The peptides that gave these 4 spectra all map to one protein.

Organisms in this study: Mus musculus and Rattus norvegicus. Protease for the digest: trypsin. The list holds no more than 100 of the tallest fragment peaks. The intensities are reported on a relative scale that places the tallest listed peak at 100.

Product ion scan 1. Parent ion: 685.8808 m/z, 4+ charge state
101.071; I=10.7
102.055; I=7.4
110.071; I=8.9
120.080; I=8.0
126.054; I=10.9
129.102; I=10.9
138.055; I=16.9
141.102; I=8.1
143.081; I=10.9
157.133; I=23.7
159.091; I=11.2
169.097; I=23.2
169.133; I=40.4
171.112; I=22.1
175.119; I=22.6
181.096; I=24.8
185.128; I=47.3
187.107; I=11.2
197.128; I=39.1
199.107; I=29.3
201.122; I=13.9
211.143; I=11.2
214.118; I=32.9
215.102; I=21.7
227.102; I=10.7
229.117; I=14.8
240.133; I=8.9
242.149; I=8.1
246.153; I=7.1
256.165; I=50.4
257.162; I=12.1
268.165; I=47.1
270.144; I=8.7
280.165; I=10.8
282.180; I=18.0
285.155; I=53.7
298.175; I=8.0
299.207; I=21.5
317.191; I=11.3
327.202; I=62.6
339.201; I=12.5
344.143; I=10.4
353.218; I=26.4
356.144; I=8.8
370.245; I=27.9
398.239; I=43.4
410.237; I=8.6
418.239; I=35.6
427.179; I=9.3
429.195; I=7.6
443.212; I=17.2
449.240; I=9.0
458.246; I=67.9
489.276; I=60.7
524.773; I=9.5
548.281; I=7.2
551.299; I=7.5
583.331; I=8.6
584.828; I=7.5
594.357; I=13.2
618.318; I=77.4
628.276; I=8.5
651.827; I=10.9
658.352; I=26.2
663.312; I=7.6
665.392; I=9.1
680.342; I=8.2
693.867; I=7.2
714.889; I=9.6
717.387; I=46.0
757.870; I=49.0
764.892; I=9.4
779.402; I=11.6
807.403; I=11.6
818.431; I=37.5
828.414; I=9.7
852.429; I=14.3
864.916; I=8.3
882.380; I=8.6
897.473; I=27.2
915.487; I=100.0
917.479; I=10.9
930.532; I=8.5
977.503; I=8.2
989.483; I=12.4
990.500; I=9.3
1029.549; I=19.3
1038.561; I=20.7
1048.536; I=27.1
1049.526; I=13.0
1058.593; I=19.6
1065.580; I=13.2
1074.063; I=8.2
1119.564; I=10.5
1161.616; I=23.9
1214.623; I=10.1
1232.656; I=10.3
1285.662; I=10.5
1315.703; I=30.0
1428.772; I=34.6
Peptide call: LAAAAPVAPTAIVTAHADAIPTVEATAAR
Conf.: 0.99
Annotation:
m/z 102.055: imm E
m/z 110.071: imm H
m/z 141.102: int AP-CO
m/z 143.081: int AA
m/z 157.133: a2
m/z 169.097: int AP
m/z 169.133: int PV-CO
m/z 171.112: int VA
m/z 175.119: y1
m/z 181.096: int PT-H2O
m/z 185.128: b2
m/z 197.128: int PV
m/z 199.107: int PT
m/z 201.122: int VT
m/z 211.143: int IP
m/z 214.118: int AAA
m/z 229.117: int VE
m/z 240.133: int AAP
m/z 246.153: y2
m/z 256.165: b3
m/z 268.165: int APV
m/z 270.144: int APT
m/z 280.165: int PTV-H2O
m/z 282.180: int AIP
m/z 285.155: int AAAA
m/z 298.175: int PTV
m/z 299.207: a4
m/z 317.191: y3
m/z 327.202: b4
m/z 339.201: int AAPV
m/z 370.245: a5
m/z 398.239: b5
m/z 418.239: y4
m/z 449.240: y9-H2O 2+
m/z 458.246: y9 2+
m/z 489.276: y5
m/z 594.357: b7
m/z 618.318: y6
m/z 665.392: b8
m/z 717.387: y7
m/z 818.431: y8
m/z 897.473: y9-H2O
m/z 915.487: y9
m/z 1029.549: y21-H2O 2+
m/z 1038.561: y21 2+
m/z 1074.063: y22 2+
m/z 1214.623: y12
m/z 1285.662: y13

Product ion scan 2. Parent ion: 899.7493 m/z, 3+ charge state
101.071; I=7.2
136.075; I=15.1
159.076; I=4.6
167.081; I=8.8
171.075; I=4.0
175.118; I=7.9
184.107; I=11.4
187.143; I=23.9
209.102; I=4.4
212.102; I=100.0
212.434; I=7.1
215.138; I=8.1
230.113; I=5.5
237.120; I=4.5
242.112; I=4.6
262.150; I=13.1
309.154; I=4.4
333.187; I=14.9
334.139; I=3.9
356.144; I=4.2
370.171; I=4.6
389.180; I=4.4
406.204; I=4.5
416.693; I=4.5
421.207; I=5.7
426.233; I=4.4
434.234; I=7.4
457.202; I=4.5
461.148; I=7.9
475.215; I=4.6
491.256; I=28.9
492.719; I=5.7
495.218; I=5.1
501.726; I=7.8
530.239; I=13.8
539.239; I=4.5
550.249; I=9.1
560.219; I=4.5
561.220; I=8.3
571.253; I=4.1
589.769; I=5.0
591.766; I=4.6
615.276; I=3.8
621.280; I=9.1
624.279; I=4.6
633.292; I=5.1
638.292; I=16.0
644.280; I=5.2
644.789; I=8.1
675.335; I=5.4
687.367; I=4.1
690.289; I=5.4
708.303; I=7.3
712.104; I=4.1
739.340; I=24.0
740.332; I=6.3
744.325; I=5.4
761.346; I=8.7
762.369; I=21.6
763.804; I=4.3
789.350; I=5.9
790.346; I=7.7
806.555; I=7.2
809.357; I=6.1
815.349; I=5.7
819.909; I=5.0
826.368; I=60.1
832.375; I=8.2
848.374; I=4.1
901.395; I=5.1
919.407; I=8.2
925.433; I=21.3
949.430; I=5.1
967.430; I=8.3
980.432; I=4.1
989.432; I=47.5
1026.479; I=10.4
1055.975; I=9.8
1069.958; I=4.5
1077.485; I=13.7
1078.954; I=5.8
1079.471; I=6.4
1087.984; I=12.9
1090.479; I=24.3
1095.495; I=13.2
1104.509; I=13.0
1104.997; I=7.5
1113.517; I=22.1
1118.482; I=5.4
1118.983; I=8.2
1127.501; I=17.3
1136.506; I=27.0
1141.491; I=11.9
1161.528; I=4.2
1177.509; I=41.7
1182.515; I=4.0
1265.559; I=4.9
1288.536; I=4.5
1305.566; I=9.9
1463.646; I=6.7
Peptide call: TLPNPPPEEASTGTQSTYSTM(ox)GTASR
Conf.: 0.99
Annotation:
m/z 101.071: imm Q
m/z 136.075: imm Y
m/z 159.076: int AS
m/z 175.118: y1
m/z 184.107: int PN-CO
m/z 187.143: a2
m/z 212.102: int PN
m/z 215.138: b2
m/z 230.113: int TQ
m/z 262.150: y2
m/z 309.154: int PNP
m/z 333.187: y3
m/z 356.144: int PEE
m/z 370.171: y7 2+
m/z 406.204: int PNPP
m/z 421.207: int PPPE
m/z 426.233: b4
m/z 434.234: y4
m/z 491.256: y5
m/z 495.218: y9 2+
m/z 550.249: int PPPEE
m/z 621.280: int PPPEEA
m/z 638.292: y6
m/z 644.280: y12-H2O 2+
m/z 644.789: y12-H2O 2+ isotope
m/z 675.335: y7-CH4SO
m/z 739.340: y7
m/z 740.332: y7 isotope
m/z 762.369: y8-CH4SO
m/z 826.368: y8
m/z 925.433: y9-CH4SO
m/z 989.432: y9
m/z 1026.479: y10-CH4SO
m/z 1055.975: y21-CH4SO 2+
m/z 1079.471: y21-NH3 2+
m/z 1087.984: y21 2+
m/z 1090.479: y10
m/z 1104.509: y22-CH4SO 2+
m/z 1104.997: y22-CH4SO 2+ isotope
m/z 1113.517: y11-CH4SO
m/z 1127.501: y22-H2O 2+
m/z 1136.506: y22 2+
m/z 1177.509: y11
m/z 1288.536: y12-NH3
m/z 1305.566: y12
m/z 1463.646: y14

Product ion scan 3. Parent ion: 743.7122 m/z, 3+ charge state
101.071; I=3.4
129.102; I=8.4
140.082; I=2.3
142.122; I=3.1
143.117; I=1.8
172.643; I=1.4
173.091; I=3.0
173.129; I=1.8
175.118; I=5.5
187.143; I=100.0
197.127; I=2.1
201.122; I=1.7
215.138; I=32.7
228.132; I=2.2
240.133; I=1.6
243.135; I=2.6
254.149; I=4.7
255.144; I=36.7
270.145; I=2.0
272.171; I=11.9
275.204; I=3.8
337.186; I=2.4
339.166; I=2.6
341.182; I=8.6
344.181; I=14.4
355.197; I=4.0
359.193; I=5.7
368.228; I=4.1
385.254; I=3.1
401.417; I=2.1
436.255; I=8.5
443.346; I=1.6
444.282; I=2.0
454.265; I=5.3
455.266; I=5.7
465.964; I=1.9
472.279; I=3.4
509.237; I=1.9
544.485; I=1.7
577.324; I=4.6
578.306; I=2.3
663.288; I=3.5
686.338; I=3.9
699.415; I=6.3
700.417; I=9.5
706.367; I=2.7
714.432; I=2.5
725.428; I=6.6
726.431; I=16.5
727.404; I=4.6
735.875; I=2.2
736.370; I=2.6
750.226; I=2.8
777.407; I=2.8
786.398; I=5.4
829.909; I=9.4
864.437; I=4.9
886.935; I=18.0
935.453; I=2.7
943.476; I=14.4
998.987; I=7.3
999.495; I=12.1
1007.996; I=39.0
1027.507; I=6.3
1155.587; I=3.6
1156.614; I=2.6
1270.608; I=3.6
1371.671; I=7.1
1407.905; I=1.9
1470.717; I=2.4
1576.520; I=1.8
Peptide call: TIELNSTVTDKYSAESSQKK
Conf.: 0.99
Annotation:
m/z 101.071: imm Q
m/z 129.102: y1-H2O
m/z 173.129: int TV-CO
m/z 187.143: a2
m/z 197.127: b2-H2O
m/z 201.122: int TV
m/z 215.138: b2
m/z 228.132: int LN
m/z 243.135: int IE
m/z 275.204: y2
m/z 344.181: b3
m/z 385.254: y3-H2O
m/z 472.279: y4-H2O
m/z 577.324: y5
m/z 578.306: y10 2+
m/z 686.338: y12 2+
m/z 706.367: y6
m/z 735.875: y13 2+
m/z 736.370: y13 2+ isotope
m/z 777.407: y7
m/z 786.398: y14 2+
m/z 829.909: y15 2+
m/z 864.437: y8
m/z 886.935: y16 2+
m/z 943.476: y17 2+
m/z 998.987: y18-H2O 2+
m/z 999.495: y18-NH3 2+
m/z 1007.996: y18 2+
m/z 1027.507: y9
m/z 1155.587: y10
m/z 1270.608: y11
m/z 1371.671: y12
m/z 1470.717: y13

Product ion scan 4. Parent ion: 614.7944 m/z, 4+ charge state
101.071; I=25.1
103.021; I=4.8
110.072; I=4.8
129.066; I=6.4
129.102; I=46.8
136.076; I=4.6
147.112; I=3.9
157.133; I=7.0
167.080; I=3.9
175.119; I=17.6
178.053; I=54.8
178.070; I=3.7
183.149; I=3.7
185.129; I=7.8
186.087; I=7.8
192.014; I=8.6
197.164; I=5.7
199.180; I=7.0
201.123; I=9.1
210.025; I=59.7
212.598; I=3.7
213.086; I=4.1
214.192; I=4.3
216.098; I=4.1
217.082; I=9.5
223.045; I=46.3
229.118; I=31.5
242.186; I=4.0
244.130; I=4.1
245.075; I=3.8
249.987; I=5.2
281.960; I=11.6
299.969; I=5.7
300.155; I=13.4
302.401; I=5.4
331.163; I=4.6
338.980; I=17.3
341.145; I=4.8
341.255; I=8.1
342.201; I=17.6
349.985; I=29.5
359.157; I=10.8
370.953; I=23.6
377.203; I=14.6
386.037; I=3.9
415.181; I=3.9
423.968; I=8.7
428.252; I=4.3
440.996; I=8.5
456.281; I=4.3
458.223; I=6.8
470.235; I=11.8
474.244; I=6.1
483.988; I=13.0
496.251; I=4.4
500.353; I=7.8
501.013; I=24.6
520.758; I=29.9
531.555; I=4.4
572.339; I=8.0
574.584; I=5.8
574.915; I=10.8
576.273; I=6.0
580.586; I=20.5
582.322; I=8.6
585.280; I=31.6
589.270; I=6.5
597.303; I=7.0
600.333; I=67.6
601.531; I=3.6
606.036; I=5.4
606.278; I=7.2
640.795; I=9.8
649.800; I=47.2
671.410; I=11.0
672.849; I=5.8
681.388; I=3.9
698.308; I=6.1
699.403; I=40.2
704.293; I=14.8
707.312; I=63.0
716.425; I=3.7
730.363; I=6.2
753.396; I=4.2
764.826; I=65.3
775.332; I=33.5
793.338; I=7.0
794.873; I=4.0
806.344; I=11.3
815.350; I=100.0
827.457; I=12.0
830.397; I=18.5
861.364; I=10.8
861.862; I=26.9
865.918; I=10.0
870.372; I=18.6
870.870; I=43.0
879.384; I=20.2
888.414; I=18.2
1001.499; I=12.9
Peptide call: KIVDSGVQTDDEETADRTYASR
Conf.: 0.99
Annotation:
m/z 101.071: imm Q
m/z 136.076: imm Y
m/z 175.119: y1
m/z 214.192: a2
m/z 217.082: int TD
m/z 242.186: b2
m/z 244.130: int SGV
m/z 245.075: int DE
m/z 341.255: b3
m/z 359.157: int VDSG
m/z 377.203: y6 2+
m/z 456.281: b4
m/z 470.235: y8 2+
m/z 496.251: y4
m/z 520.758: y9 2+
m/z 572.339: a6
m/z 576.273: y10-H2O 2+
m/z 582.322: b6-H2O
m/z 585.280: y10 2+
m/z 597.303: y5
m/z 600.333: b6
m/z 640.795: y11-H2O 2+
m/z 649.800: y11 2+
m/z 671.410: a7
m/z 681.388: b7-H2O
m/z 698.308: y12-H2O 2+
m/z 699.403: b7
m/z 707.312: y12 2+
m/z 753.396: y6
m/z 764.826: y13 2+
m/z 794.873: b15 2+
m/z 806.344: y14-H2O 2+
m/z 815.350: y14 2+
m/z 827.457: b8
m/z 870.372: y15-H2O 2+
m/z 870.870: y15-NH3 2+
m/z 879.384: y15 2+

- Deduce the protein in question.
  Protein piccolo (Pclo, Q9QYX7, Mus musculus).